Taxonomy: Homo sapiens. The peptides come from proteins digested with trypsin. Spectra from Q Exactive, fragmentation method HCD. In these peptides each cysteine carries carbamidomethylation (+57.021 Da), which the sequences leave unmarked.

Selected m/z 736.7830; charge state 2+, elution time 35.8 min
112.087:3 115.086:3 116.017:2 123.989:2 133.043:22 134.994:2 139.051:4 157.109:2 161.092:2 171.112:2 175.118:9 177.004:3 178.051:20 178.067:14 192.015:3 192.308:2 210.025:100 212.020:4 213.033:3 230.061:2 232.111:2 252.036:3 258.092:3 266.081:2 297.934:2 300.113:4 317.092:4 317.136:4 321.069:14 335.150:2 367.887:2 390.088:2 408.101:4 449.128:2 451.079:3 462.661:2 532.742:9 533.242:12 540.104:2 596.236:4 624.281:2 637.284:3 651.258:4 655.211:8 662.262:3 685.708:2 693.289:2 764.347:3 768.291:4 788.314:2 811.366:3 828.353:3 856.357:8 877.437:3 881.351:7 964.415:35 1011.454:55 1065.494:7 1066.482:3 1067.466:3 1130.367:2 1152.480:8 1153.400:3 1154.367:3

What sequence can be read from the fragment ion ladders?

Since the precursor at m/z 736.7830 has charge 2+, its neutral mass is 1471.551 Da.

y series, C-terminal residue first, counted from water plus a proton (19.018):
y1 175.118: +156.100 = R
y2 335.150: +160.032 = C(+57.02)
y4 655.211: +320.061 = possibly C(+57.02) + C(+57.02)
y5 768.291: +113.080 = L/I
y7 964.415: +196.124 = a gap (could be P + V, in either order)
MH+ exceeds the last y ion by 508.14, corresponding to an open gap

Stepping through the b ions from the N-terminus, beginning from a proton (1.007):
b2 321.069: +320.062 = possibly C(+57.02) + C(+57.02)
b3 408.101: +87.032 = S

The complement of y 964.415 lies 101.05 from b 408.101: T

Combined: [gap 320.062]ST[gap 196.124]L[gap 320.061]CR. These steps give only the mass of each gap. Each L may be isoleucine.

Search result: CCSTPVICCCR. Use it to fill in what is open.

320.062 Da is C[Carbamidomethyl]C[Carbamidomethyl], whose residues add up to 320.061.
196.124 Da is PV, whose residues add up to 196.121.
320.061 Da is C[Carbamidomethyl]C[Carbamidomethyl], whose residues add up to 320.061.
Calculated mass 1471.550 Da; observed 1471.551 Da.

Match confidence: 0.99
Peak assignments:
m/z 112.087: Imm-R-NH3
m/z 133.043: a1
m/z 157.109: y1-H2O
m/z 175.118: y1
m/z 321.069: b2
m/z 335.150: y2
m/z 390.088: b3-H2O
m/z 408.101: b3
m/z 533.242: y8++
m/z 655.211: y4
m/z 768.291: y5
m/z 964.415: y7